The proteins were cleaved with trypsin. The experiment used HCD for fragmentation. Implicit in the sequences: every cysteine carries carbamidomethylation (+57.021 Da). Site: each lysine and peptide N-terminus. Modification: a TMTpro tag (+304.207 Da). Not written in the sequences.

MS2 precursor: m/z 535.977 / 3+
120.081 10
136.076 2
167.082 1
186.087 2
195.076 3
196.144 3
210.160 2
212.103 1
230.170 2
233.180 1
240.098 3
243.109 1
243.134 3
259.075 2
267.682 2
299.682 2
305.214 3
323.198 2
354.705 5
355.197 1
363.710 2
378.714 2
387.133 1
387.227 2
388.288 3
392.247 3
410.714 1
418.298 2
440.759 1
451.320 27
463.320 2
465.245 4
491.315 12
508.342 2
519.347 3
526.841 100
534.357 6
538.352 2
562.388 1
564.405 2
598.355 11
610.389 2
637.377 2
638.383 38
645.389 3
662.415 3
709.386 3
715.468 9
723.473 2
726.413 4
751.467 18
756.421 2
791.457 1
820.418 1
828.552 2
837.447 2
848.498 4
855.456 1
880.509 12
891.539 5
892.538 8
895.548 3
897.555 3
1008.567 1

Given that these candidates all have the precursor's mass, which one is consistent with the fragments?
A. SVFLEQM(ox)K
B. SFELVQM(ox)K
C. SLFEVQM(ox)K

Answer: A
b and y ions that find a matching peak: 12 for A, 8 for B and 8 for C.

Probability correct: 0.99
Peaks accounted for: 451.320 is y1, 598.355 is y2, 299.682 is y2++, 726.413 is y3, 363.710 is y3++, 855.456 is y4, 392.247 is b1, 491.315 is b2, 638.383 is b3, 751.467 is b4, 880.509 is b5, 1008.567 is b6, 534.357 is y2-CH4SO, 267.682 is y2-CH4SO++, 662.415 is y3-CH4SO, 709.386 is y3-NH3, 355.197 is y3-NH3++, 791.457 is y4-CH4SO, 837.447 is y4-H2O, 463.320 is a2, 610.389 is a3, 723.473 is a4, 243.134 is LE internal, 120.081 is immonium F, 305.214 is whole tag